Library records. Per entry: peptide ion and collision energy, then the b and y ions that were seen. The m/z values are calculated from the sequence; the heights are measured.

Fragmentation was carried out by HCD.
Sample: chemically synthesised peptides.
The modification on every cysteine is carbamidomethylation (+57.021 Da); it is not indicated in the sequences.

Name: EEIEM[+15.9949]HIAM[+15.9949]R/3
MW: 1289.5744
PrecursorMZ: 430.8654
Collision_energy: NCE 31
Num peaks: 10
175.119 30 y1
259.092 9 b2
322.171 75 y5 2+
393.191 100 y3
395.689 43 y6 2+
460.210 37 y7 2+
506.276 67 y4
516.752 19 y8 2+
643.334 51 y5
790.370 9 y6

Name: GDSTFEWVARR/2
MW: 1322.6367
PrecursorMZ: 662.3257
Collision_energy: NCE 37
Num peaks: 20
173.056 31 b2
175.119 100 y1
260.088 19 b3
331.220 4 y2
344.206 31 y5 2+
361.135 5 b4
402.257 11 y3
408.727 7 y6 2+
482.262 13 y7 2+
501.326 10 y4
508.204 2 b5
532.785 9 y8 2+
576.301 78 y9 2+
633.815 3 y10 2+
637.246 2 b6
687.405 13 y5
816.448 7 y6
823.326 2 b7
963.516 5 y7
1149.532 3 b10

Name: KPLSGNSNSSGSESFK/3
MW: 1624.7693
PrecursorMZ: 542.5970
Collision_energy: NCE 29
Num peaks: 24
147.113 9 y1
226.155 7 b2
294.181 9 y2
299.171 2 b6 2+
339.239 12 b3
342.687 4 b7 2+
371.174 4 y7 2+
381.213 17 y3
399.709 3 b8 2+
414.690 3 y8 2+
426.271 6 b4
443.225 12 b9 2+
483.293 9 b5
510.256 10 y4
515.252 2 b11 2+
597.336 21 b6
654.309 100 y6
684.367 26 b7
740.339 5 b15 2+
741.341 62 y7
798.410 21 b8
828.373 41 y8
885.442 4 b9
942.416 5 y9

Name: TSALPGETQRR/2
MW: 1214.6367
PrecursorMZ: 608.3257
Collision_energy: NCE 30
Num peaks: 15
175.119 31 y1
189.087 10 b2
260.124 96 b3
373.208 20 b4
422.225 94 y7 2+
470.261 8 b5
478.767 22 y8 2+
514.286 19 y9 2+
557.802 11 y10 2+
560.326 14 y4
656.325 2 b7
689.369 2 y5
746.390 6 y6
843.443 100 y7
1041.532 18 b10

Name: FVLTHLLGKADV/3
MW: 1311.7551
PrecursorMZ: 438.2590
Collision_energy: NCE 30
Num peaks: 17
118.086 9 y1
233.113 17 y2
247.144 25 b2
299.671 1 b5 2+
304.150 4 y3
360.228 1 b3
426.751 100 y8 2+
432.245 7 y4
477.274 38 y9 2+
489.267 34 y5
533.816 65 y10 2+
583.351 25 y11 2+
598.345 12 b11 2+
602.351 46 y6
715.435 37 y7
852.494 13 y8
953.541 5 y9

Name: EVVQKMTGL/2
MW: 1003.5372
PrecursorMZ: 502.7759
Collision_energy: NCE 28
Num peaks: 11
132.102 71 y1
189.123 55 y2
229.118 63 b2
290.171 23 y3
339.186 9 y6 2+
388.720 65 y7 2+
549.307 100 y5
677.365 92 y6
776.433 99 y7
816.428 17 b7
873.450 15 b8

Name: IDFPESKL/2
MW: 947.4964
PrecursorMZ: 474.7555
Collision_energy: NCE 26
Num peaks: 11
132.102 15 y1
229.118 63 b2
260.197 7 y2
287.166 7 y5 2+
347.229 14 y3
360.700 38 y6 2+
376.187 11 b3
476.271 8 y4
573.324 100 y5
720.393 73 y6
835.420 61 y7

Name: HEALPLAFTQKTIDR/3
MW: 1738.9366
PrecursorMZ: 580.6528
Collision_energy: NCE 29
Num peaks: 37
175.119 28 y1
267.109 45 b2
274.645 20 b5 2+
290.146 5 y2
316.690 4 y5 2+
331.187 4 b6 2+
338.146 16 b3
366.706 12 b7 2+
380.719 3 y6 2+
403.230 9 y3
431.243 21 y7 2+
440.240 2 b8 2+
451.230 57 b4
490.764 6 b9 2+
504.278 48 y4
504.777 21 y8 2+
540.296 14 y9 2+
548.283 7 b5
596.838 4 y10 2+
632.373 40 y5
645.364 100 y11 2+
661.367 29 b6
669.364 2 b12 2+
701.906 17 y12 2+
732.404 52 b7
737.425 31 y13 2+
760.431 32 y6
783.420 8 b14 2+
801.946 25 y14 2+
861.479 42 y7
879.472 12 b8
980.520 4 b9
1008.547 27 y8
1079.584 19 y9
1108.579 4 b10
1192.668 5 y10
1289.721 11 y11

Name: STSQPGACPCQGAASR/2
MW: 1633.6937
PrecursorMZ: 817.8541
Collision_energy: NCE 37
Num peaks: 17
175.119 4 y1
189.087 26 b2
262.151 3 y2
333.188 5 y3
404.225 3 y4
423.698 4 y8 2+
461.247 9 y5
503.713 4 y9 2+
589.305 4 y6
616.269 24 y12 2+
749.336 5 y7
846.389 69 y8
1006.419 27 y9
1077.456 9 y10
1134.478 23 y11
1231.531 100 y12
1446.621 1 y14

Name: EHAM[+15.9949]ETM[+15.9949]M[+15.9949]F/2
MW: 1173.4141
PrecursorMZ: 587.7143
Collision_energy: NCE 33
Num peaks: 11
166.086 36 y1
267.109 89 b2
313.122 94 y2
338.146 25 b3
358.139 18 b6 2+
431.657 38 b7 2+
460.157 18 y3
485.181 17 b4
715.272 72 b6
862.307 100 b7
1009.342 15 b8

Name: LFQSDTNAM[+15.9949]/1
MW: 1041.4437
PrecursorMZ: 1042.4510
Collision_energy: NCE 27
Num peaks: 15
166.053 26 y1
237.090 65 y2
261.160 32 b2
351.133 43 y3
389.218 63 b3
452.181 67 y4
476.250 26 b4
567.208 23 y5
591.277 45 b5
654.240 46 y6
692.325 53 b6
782.299 42 y7
806.368 40 b7
877.405 100 b8
929.367 12 y8